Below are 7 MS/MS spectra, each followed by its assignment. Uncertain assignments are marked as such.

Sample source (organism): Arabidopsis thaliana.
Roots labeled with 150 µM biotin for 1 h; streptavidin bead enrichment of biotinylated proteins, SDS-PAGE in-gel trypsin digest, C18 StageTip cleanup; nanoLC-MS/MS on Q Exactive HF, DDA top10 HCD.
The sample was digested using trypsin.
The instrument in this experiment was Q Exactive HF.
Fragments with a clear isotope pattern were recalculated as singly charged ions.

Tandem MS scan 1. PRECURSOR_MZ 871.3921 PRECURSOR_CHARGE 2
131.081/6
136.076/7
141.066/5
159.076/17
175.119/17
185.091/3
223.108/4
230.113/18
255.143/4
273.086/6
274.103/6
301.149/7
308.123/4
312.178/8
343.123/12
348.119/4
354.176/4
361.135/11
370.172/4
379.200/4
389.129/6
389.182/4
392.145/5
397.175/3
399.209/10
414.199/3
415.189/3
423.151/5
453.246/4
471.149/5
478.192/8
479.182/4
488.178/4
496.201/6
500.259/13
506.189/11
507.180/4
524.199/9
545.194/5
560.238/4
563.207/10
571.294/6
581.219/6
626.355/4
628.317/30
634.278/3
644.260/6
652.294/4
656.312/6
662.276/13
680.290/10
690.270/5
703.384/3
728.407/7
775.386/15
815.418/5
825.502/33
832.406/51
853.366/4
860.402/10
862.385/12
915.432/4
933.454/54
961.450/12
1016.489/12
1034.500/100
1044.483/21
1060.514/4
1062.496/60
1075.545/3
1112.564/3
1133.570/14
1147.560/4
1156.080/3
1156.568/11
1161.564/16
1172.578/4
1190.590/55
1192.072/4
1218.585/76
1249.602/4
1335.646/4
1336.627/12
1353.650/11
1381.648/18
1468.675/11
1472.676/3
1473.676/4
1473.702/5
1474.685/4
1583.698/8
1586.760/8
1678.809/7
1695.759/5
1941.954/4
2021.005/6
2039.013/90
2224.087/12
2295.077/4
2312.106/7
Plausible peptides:
#1 GTDSYGVT[+27.9949]TGFGATSHR, 70%
#2 GTDSYGVTT[+27.9949]GFGATSHR, 15%
Matched peaks (best match): 1218.59 y_12; 1062.50 y_10; 933.45 y_9; 832.41 y_8; 628.32 y_6; 1044.48 y_10-H2O; 1381.65 y_13; 230.11 internal GAT; 175.12 y_1; 159.08 b_2; 1161.56 y_11; 775.39 y_7; 500.26 y_4; 662.28 b_7-H2O; 343.12 b_4-H2O; 862.39 prec-H2O^2; 361.14 b_4; 506.19 b_5-H2O; 1468.68 y_14; 399.21 y_3; 680.29 b_7; 563.21 b_6-H2O; 524.20 b_5; 312.18 y_2; 1583.70 y_15; 136.08 Y immonium; 131.08 a_2; 496.20 a_5; 571.29 y_5; 274.10 b_3; 581.22 b_6; 141.07 b_2-H2O; 423.15 internal DSYG; 652.29 a_7; 308.12 internal SYG

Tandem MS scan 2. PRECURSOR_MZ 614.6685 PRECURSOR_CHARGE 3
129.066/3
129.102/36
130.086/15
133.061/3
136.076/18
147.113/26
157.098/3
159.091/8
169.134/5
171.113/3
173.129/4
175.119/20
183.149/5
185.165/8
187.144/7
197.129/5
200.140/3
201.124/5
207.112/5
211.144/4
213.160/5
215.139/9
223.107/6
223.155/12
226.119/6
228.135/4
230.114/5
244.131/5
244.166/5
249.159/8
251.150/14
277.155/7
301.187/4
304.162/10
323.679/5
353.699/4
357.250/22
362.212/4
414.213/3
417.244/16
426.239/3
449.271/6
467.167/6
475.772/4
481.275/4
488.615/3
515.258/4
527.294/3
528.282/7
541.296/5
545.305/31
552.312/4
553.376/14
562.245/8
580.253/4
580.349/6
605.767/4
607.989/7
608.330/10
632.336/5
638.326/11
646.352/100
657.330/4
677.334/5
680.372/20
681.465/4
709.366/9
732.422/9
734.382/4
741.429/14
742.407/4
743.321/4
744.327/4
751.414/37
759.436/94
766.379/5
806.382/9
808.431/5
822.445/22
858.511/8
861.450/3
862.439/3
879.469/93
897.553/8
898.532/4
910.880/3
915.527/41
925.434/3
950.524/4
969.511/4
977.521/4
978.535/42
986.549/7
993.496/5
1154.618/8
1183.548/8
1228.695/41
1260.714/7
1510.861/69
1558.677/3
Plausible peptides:
#1 [+57.0215]-IGIMGGAQAAGVLTQIER, 85%
Matched peaks: 646.35 y_5; 759.44 y_6; 915.53 y_8; 545.31 y_4; 175.12 y_1; 417.24 y_3; 741.43 y_6-H2O; 304.16 y_2; 858.51 y_7; 528.28 y_4-NH3; 323.68 y_5^2; 228.14 b_2; 742.41 y_6-NH3; 527.29 y_4-H2O; 171.11 b_1; 200.14 a_2

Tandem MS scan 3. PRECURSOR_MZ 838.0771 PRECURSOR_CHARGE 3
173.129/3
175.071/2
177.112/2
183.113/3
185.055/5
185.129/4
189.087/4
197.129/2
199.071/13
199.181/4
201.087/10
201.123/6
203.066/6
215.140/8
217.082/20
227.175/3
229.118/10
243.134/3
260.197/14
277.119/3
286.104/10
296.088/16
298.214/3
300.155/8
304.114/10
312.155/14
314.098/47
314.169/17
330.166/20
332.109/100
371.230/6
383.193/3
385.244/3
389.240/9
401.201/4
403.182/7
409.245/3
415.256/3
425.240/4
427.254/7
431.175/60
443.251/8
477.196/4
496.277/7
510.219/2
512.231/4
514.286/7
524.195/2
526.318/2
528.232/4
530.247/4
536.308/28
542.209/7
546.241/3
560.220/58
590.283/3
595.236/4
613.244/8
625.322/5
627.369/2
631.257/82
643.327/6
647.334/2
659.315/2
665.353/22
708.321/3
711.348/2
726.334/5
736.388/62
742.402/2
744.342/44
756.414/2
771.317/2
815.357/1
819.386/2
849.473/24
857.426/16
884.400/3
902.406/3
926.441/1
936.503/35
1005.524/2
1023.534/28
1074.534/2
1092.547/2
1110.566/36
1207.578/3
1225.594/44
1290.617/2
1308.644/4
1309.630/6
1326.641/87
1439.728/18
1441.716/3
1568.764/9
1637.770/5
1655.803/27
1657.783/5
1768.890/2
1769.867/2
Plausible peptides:
#1 [+27.9949]-SSEVEALISEITDSSSIAEFELK, 85%
Matched peaks: 332.11 b_3; 1326.64 y_12; 631.26 b_6; 736.39 y_6; 431.18 b_4; 560.22 b_5; 314.10 b_3-H2O; 1225.59 y_11; 744.34 b_7; 1110.57 y_10; 936.50 y_8; 1023.53 y_9; 536.31 y_4; 1655.80 y_15; 849.47 y_7; 665.35 y_5; 217.08 internal SE; 330.17 internal ISE; 1439.73 y_13; 314.17 internal EAL; 857.43 b_8; 312.16 internal ISE-H2O; 260.20 y_2; 199.07 internal SE-H2O; 229.12 internal EV; 201.09 internal EA; 304.11 a_3; 1568.76 y_14; 389.24 y_3; 300.16 internal VEA; 613.24 b_6-H2O; 215.14 internal IT; 443.25 internal LISE; 403.18 a_4; 427.25 internal EALI; 542.21 b_5-H2O; 201.12 internal IS; 371.23 y_3-H2O; 203.07 b_2; 185.06 b_2-H2O; 726.33 b_7-H2O; 199.18 internal LI-CO; 189.09 internal SE-CO; 425.24 y_7^2; 477.20 internal AEFE; 401.20 internal SIAE; 185.13 internal AL; 1207.58 y_11-H2O; 277.12 internal EF; 227.18 internal LI; 385.24 internal ALIS; 298.21 internal ALI; 173.13 internal IS-CO; 183.11 internal IS-H2O; 243.13 internal EI; 175.07 a_2; 197.13 internal IT-H2O; 647.33 y_5-H2O; 1005.52 y_9-H2O; 1768.89 y_16; 926.44 b_9-H2O

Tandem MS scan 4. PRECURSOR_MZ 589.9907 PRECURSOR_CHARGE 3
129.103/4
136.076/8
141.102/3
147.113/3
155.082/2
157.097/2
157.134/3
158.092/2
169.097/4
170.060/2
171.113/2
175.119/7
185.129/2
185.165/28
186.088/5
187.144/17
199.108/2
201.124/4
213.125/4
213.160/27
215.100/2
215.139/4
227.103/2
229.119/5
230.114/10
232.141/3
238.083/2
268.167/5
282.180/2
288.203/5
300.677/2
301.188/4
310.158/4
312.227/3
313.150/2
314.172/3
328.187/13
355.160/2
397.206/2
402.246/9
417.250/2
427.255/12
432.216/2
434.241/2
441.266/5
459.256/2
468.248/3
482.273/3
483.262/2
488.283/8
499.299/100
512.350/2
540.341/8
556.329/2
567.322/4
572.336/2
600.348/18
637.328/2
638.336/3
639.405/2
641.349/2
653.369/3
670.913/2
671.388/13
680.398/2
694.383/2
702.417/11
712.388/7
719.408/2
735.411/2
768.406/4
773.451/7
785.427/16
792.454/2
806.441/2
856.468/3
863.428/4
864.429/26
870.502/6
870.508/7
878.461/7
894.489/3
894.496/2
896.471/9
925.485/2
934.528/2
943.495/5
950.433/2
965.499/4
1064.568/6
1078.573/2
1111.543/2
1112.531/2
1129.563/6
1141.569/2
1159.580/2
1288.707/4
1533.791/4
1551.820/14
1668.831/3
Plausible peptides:
#1 VLVDIVS[+27.9949]ASANATPGLGR, 85%
Matched peaks: 499.30 y_5; 185.17 a_2; 213.16 b_2; 600.35 y_6; 785.43 y_8; 328.19 internal LVD; 671.39 y_7; 427.26 b_4; 230.11 internal ASA; 402.25 y_4; 540.34 b_5; 175.12 y_1; 1129.56 y_12; 229.12 internal DI; 186.09 internal AN; 943.50 y_10; 268.17 internal PGL; 768.41 y_8-NH3; 201.12 internal DI-CO; 856.47 y_9; 653.37 y_7-H2O; 232.14 y_2; 482.27 y_5-NH3; 312.23 b_3; 1112.53 y_12-NH3; 158.09 y_1-NH3; 639.41 b_6; 925.49 y_10-H2O; 155.08 internal PG; 1111.54 y_12-H2O; 894.50 b_9-H2O; 199.11 internal TP; 300.68 y_6^2; 171.11 internal GL

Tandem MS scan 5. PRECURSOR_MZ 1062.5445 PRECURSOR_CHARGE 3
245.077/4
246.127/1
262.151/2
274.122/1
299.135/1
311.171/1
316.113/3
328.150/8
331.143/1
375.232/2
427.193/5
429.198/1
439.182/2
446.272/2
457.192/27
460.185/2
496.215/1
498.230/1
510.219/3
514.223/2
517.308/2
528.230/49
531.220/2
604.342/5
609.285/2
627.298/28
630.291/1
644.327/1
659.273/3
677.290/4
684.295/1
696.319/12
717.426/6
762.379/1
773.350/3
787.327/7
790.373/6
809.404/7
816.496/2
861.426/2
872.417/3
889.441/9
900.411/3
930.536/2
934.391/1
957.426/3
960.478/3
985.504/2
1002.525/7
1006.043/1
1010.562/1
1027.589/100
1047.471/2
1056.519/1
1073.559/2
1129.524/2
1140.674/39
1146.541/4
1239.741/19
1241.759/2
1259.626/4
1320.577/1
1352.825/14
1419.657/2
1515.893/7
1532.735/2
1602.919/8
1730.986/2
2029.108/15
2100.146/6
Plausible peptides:
#1 [+27.9949]-LADEAVC[+57.0215]IGEAPSNQSYLVIPNVLSAAISR, 90%
Matched peaks: 1027.59 y_10; 528.23 b_5; 1140.67 y_11; 627.30 b_6; 457.19 b_4; 1239.74 y_12; 2029.11 y_19; 1352.83 y_13; 1602.92 y_15; 328.15 b_3; 1515.89 y_14; 787.33 b_7; 2100.15 y_20; 717.43 y_7; 427.19 internal PSNQ; 604.34 y_6; 245.08 internal DE; 677.29 internal PSNQSY; 900.41 b_8; 872.42 a_8; 510.22 b_5-H2O; 316.11 internal ADE; 957.43 b_9; 930.54 y_9; 460.19 internal EAVC[+57.0215]; 609.29 b_6-H2O; 514.22 internal PSNQS; 1730.99 y_16; 446.27 y_4; 262.15 y_2; 375.23 y_3; 517.31 y_5; 439.18 b_4-H2O; 816.50 y_8; 331.14 internal AVC[+57.0215]; 311.17 internal PNV; 429.20 a_4; 1010.56 y_10-NH3; 274.12 internal C[+57.0215]I; 1006.04 y_19-H2O^2; 246.13 internal C[+57.0215]I-CO; 299.14 internal PSN

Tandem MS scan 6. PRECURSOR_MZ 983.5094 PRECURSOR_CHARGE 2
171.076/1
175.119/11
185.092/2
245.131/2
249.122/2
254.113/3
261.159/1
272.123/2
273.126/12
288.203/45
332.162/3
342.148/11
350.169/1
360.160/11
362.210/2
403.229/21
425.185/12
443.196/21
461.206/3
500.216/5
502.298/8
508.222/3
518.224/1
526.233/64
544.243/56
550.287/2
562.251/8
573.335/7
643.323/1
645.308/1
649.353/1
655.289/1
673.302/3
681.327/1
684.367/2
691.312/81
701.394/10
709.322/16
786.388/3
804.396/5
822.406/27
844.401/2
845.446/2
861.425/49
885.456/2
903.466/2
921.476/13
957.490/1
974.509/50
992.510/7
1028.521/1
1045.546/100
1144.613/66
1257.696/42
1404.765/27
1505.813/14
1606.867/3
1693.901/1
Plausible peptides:
#1 [+27.9949]-LMSTTFLVAIC[+57.0215]QAVDLR, 85%
Matched peaks: 1045.55 y_9; 691.31 b_6-H2O; 1144.61 y_10; 544.24 b_5-H2O; 974.51 y_8; 861.43 y_7; 288.20 y_2; 1257.70 y_11; 1404.77 y_12; 822.41 b_7; 403.23 y_3; 443.20 b_4-H2O; 709.32 b_6; 1505.81 y_13; 921.48 b_8; 273.13 b_2; 360.16 b_3; 342.15 b_3-H2O; 175.12 y_1; 701.39 y_6; 502.30 y_4; 562.25 b_5; 573.34 y_5; 992.51 b_9; 804.40 b_7-H2O; 461.21 b_4; 332.16 a_3; 1606.87 y_14; 903.47 b_8-H2O; 684.37 y_6-NH3; 245.13 a_2; 362.21 internal TFL; 844.40 y_7-NH3; 249.12 internal TF; 1028.52 y_9-NH3; 261.16 internal FL; 1693.90 y_15; 681.33 a_6; 957.49 y_8-NH3; 350.17 internal TTF

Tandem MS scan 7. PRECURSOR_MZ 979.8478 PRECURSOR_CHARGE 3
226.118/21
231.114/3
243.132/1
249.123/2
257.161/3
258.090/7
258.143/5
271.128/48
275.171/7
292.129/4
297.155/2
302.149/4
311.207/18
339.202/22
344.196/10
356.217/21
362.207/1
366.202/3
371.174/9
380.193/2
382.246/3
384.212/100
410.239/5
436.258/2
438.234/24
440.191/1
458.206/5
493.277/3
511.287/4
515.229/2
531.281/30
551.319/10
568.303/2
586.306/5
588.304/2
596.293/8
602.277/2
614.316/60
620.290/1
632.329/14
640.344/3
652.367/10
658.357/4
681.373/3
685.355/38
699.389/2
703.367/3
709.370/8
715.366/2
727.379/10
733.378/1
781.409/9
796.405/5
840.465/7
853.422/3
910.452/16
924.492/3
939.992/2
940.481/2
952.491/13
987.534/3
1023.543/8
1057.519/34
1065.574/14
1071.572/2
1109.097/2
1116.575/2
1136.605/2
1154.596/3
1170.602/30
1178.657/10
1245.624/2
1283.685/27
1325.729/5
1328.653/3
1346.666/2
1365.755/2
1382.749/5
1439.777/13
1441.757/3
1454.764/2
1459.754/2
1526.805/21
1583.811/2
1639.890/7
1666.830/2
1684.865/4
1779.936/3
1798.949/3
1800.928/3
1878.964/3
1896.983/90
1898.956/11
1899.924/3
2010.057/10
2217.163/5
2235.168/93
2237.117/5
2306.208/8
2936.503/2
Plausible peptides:
#1 [+27.9949]-ELLFTAPGALPC[+57.0215]LSGVILFEETLYQK, 90%
Matched peaks: 384.21 b_3; 2235.17 y_20; 1896.98 y_16; 614.32 b_5-H2O; 271.13 b_2; 685.36 b_6-H2O; 1057.52 y_8; 531.28 b_4; 1170.60 y_9; 1283.69 y_10; 438.23 y_3; 339.20 internal PGAL; 226.12 internal APG; 1526.81 y_13; 356.22 a_3; 910.45 y_7; 632.33 b_5; 1439.78 y_12; 2010.06 y_17; 344.20 internal LFT-H2O; 551.32 y_4; 652.37 y_5; 781.41 y_6; 371.17 internal LPC[+57.0215]; 2306.21 y_21; 1023.54 b_10-H2O; 275.17 y_2; 258.09 internal PC[+57.0215]; 1639.89 y_14; 2217.16 y_20-H2O; 258.14 y_2-NH3; 458.21 internal PC[+57.0215]LS; 1382.75 y_11; 292.13 internal YQ; 257.16 y_2-H2O; 1878.96 y_16-H2O; 231.11 internal FT-H2O; 366.20 b_3-H2O; 703.37 b_6; 249.12 internal FT; 297.16 internal APGA; 939.99 y_16-H2O^2; 515.23 internal PC[+57.0215]LSG; 940.48 y_16-NH3^2; 436.26 internal PGALP; 362.21 internal LFT; 243.13 a_2